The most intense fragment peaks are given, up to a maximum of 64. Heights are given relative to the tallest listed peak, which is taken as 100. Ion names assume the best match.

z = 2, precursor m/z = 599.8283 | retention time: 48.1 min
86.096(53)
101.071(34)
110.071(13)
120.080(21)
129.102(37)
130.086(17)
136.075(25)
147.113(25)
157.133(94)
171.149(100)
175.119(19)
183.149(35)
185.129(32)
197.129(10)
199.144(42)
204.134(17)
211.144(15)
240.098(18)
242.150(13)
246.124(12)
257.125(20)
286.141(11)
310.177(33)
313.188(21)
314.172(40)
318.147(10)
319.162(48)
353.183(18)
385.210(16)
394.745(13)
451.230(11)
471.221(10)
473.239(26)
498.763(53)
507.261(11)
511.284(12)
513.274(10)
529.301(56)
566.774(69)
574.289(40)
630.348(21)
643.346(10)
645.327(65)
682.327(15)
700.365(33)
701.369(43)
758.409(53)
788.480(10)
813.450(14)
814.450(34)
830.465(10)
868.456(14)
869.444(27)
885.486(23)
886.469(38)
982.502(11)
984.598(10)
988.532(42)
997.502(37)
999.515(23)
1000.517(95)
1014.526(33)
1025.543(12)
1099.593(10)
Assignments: 147.113 y1 +K, 310.177 y2 +Y, 473.239 y3 +Y, 574.289 y4 +T, 645.327 y5 +A, 758.409 y6 +I, 886.469 y7 +Q, 1014.526 y8 +Q, 185.129 b2 +AI, 313.188 b3 +Q, 129.102 y1-H2O, 130.086 y1-NH3, 868.456 y7-H2O, 869.444 y7-NH3, 997.502 y8-NH3, 498.763 y8-H2O²⁺, 157.133 a2, 86.096 Imm-L/I, 101.071 Imm-Q, 136.075 Imm-Y
Match: AIQQIATYYK (0.99)
Molecular formula: C56H87N13O16
Monoisotopic mass: 1197.6394 Da
Precursor error: +2.2 ppm
Share of listed intensity explained: 41%
Bonds covered: 8 of 9
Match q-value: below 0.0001
Protein: Uncharacterized protein (TGME49_266435, S8G7E2)
Location: 1044-1053
Residues the ladder does not order: A1-I2

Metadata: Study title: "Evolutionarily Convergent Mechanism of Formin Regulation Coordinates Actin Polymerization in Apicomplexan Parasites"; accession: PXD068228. Material from Toxoplasma gondii ME49 was analysed. Peptides were generated by digestion with trypsin. Analysis was carried out on Orbitrap Eclipse.